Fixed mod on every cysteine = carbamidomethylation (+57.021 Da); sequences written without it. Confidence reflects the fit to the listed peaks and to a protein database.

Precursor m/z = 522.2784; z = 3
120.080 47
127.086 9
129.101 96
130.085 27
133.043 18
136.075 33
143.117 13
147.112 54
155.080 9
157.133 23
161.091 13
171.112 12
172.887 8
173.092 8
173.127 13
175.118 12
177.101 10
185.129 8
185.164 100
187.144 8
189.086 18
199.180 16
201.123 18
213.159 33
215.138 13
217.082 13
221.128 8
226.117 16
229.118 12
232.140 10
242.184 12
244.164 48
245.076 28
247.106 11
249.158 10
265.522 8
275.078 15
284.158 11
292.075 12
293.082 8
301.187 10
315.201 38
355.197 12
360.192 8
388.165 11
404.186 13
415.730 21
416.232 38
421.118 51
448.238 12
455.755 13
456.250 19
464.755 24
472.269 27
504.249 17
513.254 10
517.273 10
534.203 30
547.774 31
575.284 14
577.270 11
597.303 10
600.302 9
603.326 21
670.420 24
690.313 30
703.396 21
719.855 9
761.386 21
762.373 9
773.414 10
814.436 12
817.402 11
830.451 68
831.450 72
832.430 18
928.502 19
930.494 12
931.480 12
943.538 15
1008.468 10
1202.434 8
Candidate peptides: {"STLYTAPQTNDILK": "90%"}
Modifications: none
Molecular formula: C69H113N17O24
Precursor error: -0.7 ppm
Matched intensity: 29%
Bond coverage: 6 of 13
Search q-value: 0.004
Organism: Caenorhabditis elegans
Peak annotations:
129.101: y1-H2O
831.450: y7
147.112: y1
416.232: y7++
136.075: immonium Y
130.085: y1-NH3
464.755: y8++
703.396: y6
456.250: y8-NH3++
928.502: y8
189.086: b2
455.755: y8-H2O++
161.091: a2
242.184: y2-H2O
814.436: y7-NH3
284.158: b3-H2O
187.144: y3++

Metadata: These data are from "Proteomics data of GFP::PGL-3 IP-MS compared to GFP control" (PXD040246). Species of origin: Caenorhabditis elegans. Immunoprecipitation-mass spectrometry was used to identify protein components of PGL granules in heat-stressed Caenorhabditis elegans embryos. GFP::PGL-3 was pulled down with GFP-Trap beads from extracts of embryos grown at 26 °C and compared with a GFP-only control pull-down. Sample details: material: embryos; treatment: heat stress (26 °C); extract: GFP-Trap immunoprecipitation. Proteins were proteolysed with trypsin. The measurements used Orbitrap Exploris 480 as the mass spectrometer and HCD for fragmentation.